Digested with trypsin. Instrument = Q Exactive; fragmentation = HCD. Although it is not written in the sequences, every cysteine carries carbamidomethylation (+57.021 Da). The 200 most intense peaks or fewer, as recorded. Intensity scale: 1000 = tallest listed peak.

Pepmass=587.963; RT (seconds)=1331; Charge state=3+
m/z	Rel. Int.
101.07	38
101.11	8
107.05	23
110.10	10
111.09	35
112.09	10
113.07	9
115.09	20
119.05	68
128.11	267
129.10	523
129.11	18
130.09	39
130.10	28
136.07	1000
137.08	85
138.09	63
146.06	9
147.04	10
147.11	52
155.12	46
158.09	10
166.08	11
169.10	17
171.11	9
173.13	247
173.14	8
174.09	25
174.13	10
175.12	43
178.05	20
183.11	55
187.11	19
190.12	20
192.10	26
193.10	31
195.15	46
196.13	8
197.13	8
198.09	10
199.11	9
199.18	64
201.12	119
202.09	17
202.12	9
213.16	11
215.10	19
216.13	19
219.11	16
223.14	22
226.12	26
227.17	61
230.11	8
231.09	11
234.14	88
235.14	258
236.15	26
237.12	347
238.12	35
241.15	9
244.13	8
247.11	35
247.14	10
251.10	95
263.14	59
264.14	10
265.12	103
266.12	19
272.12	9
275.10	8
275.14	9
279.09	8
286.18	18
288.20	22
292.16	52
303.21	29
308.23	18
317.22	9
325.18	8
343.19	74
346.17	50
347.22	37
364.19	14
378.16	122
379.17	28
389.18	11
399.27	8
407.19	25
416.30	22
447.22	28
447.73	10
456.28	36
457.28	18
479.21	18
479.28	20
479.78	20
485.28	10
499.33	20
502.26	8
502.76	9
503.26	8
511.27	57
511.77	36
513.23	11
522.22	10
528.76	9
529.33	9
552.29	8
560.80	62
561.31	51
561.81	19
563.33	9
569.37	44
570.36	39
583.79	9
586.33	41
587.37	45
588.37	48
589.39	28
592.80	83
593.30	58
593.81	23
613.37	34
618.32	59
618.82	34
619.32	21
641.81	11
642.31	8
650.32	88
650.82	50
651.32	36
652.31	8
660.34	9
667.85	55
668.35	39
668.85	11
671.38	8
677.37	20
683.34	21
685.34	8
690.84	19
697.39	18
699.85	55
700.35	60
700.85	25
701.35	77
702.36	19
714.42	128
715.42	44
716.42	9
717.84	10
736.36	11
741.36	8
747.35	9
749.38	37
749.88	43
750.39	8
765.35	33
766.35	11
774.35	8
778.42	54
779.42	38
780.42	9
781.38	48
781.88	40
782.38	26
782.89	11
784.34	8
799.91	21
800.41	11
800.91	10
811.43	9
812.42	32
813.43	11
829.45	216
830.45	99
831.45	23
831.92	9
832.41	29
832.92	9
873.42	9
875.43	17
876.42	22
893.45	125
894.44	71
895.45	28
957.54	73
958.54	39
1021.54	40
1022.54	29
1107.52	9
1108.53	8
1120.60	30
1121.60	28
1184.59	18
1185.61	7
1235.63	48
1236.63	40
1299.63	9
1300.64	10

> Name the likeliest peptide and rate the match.
VTYVDYKDTNM(ox)LRK
Confidence in the match: 99%

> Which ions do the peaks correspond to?
y1: 147.11
y2: 303.21
y3: 416.30
y4: 563.33
y5: 677.37
y6: 778.42
y7: 893.45
y7^2+: 447.22
y8: 1021.54
y8^2+: 511.27
y9: 1184.59
y9^2+: 592.80
y10: 1299.63
y10^2+: 650.32
y11^2+: 699.85
y12^2+: 781.38
b2: 201.12
b3: 364.19
y1-H2O: 129.10
y1-NH3: 130.09
y2-NH3: 286.18
y3-NH3: 399.27
y4-CH4SO: 499.33
y6-CH4SO: 714.42
y7-CH4SO: 829.45
y7-H2O: 875.43
y7-NH3: 876.42
y8-CH4SO: 957.54
y8-CH4SO^2+: 479.28
y8-H2O^2+: 502.26
y8-NH3^2+: 502.76
y9-CH4SO: 1120.60
y9-CH4SO^2+: 560.80
y9-H2O^2+: 583.79
y10-CH4SO: 1235.63
y10-CH4SO^2+: 618.32
y10-NH3^2+: 641.81
y11-CH4SO^2+: 667.85
y11-H2O^2+: 690.84
b2-H2O: 183.11
b3-H2O: 346.17
a2: 173.13
int. YVD: 378.16
int. DYK: 407.19
int. TYVD: 479.21
int. DYKD: 522.22
immonium K: 101.11
immonium R-NH3: 112.09
immonium Y: 136.07
y1-H2O iso1: 130.10
immonium Y iso1: 137.08
a2 iso1: 174.13
b2 iso1: 202.12
int. YVD iso1: 379.17
y7^2+ iso1: 447.73
y8-CH4SO^2+ iso1: 479.78
y8^2+ iso1: 511.77
y9-CH4SO^2+ iso1: 561.31
y9-CH4SO^2+ iso2: 561.81
y9^2+ iso1: 593.30
y9^2+ iso2: 593.81
y10-CH4SO^2+ iso1: 618.82
y10-CH4SO^2+ iso2: 619.32
y10-NH3^2+ iso1: 642.31
y10^2+ iso1: 650.82
y11-CH4SO^2+ iso1: 668.35
y11-CH4SO^2+ iso2: 668.85
y11^2+ iso1: 700.35
y11^2+ iso2: 700.85
y6-CH4SO iso1: 715.42
y6-CH4SO iso2: 716.42
y6 iso1: 779.42
y6 iso2: 780.42
y12^2+ iso1: 781.88
y12^2+ iso2: 782.38
y12^2+ iso3: 782.89
y7-CH4SO iso1: 830.45
y7-CH4SO iso2: 831.45
y7 iso1: 894.44
y7 iso2: 895.45
y8-CH4SO iso1: 958.54
y8 iso1: 1022.54
y9-CH4SO iso1: 1121.60
y10-CH4SO iso1: 1236.63
y10 iso1: 1300.64

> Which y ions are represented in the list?
y1, y2, y3, y4, y5, y6, y7, y8, y9, y10, y11 and y12.

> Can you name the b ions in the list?
b2 and b3.